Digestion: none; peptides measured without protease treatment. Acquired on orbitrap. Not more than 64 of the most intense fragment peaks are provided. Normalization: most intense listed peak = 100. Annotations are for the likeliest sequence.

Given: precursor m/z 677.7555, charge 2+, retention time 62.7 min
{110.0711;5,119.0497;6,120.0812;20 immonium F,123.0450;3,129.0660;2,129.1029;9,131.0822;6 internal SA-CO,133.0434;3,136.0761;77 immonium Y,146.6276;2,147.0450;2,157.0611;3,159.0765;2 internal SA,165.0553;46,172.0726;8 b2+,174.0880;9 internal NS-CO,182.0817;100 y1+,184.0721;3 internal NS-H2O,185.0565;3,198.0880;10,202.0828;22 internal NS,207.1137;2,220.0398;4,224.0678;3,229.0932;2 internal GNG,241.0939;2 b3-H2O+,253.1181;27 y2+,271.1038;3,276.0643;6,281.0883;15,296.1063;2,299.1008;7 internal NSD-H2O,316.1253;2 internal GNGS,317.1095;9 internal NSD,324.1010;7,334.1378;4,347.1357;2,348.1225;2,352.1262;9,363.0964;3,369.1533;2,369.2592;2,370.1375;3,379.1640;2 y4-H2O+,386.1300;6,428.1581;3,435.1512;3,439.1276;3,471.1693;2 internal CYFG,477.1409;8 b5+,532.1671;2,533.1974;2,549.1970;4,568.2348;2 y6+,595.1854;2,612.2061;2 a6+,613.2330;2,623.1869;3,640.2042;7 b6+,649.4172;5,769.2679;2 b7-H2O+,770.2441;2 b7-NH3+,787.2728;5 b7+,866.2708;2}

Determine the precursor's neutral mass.
1353.496 Da, from (m/z − 1.00728) × 2.

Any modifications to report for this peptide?
No.

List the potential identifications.
GNSDCYFGNGSAY
Posterior probability: 0.99

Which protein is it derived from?
Tissue-type plasminogen activator (PLAT, P00750), residues 211 to 223.

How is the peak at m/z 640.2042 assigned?
m/z: 640.2042 | Ion: b6+ | Description: the first 6 residues (GNSDCY), charge 1+

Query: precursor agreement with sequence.
+2.4 ppm, based on a calculated m/z of 677.7539.

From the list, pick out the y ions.
y1, y2 and y6.